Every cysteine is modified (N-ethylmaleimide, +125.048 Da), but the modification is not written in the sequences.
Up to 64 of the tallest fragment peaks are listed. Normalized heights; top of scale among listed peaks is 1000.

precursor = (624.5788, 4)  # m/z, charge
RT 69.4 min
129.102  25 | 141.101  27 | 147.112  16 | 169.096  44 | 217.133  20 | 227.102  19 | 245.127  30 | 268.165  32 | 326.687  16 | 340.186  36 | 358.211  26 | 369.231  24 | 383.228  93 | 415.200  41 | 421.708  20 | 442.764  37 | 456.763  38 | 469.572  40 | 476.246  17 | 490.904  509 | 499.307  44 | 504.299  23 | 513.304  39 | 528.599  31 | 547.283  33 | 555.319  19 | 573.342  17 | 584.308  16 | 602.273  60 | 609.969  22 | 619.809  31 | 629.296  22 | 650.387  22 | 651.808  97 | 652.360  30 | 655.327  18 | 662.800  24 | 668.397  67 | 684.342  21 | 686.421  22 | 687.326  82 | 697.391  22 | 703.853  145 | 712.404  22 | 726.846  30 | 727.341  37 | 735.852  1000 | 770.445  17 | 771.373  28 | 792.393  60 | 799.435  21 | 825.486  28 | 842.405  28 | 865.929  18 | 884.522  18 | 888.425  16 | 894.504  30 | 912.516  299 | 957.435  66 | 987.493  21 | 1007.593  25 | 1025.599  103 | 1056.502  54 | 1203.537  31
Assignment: ISKPELPFLPAVM(ox)VDASHANSQK, 0.99
Elemental formula: C111H179N29O34S
Calculated mass: 2494.2890 Da
Mass error: -1.2 ppm
Bonds covered: 15 of 22
Order not fixed by the main ion series: I1-L6, N20-Q22
Fragment annotation: 129.102: y(1)-H2O | 141.101: int PA-CO | 147.112: y(1) | 169.096: int PA | 217.133: int PF-CO | 227.102: int PE | 245.127: int PF | 268.165: int PAV | 340.186: int PEL | 358.211: int LPF | 383.228: b(7)++ | 415.200: int PAVM(ox) | 421.708: y(8)++ | 456.763: b(8)++ | 476.246: y(4) | 490.904: y(14)+++ | 504.299: b(9)-H2O++ | 513.304: b(9)++ | 528.599: y(15)+++ | 547.283: y(5) | 584.308: int PELPF | 602.273: y(11)++ | 609.969: y(17)+++ | 619.809: y(12)-CH4SO++ | 629.296: int PAVM(ox)VD | 650.387: b(6)-H2O | 651.808: y(12)++ | 655.327: y(13)-CH4SO++ | 668.397: b(6) | 684.342: y(6) | 687.326: y(13)++ | 697.391: int PELPFL | 703.853: y(14)-CH4SO++ | 726.846: y(14)-H2O++ | 727.341: y(14)-NH3++ | 735.852: y(14)++ | 771.373: y(7) | 792.393: y(15)++ | 842.405: y(8) | 865.929: y(16)++ | 884.522: a(8) | 894.504: b(8)-H2O | 912.516: b(8) | 957.435: y(9) | 1007.593: b(9)-H2O | 1025.599: b(9) | 1056.502: y(10) | 1203.537: y(11)

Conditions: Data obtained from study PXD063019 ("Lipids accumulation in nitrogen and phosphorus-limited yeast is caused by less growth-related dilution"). The study's record names Yarrowia lipolytica and Rhodotorula toruloides. Conditions of this sample: strain: IFO0880; material: cells; method: label-free data-dependent acquisition, Orbitrap Fusion Lumos. Protein cleavage by trypsin. The peptide ions were fragmented by HCD.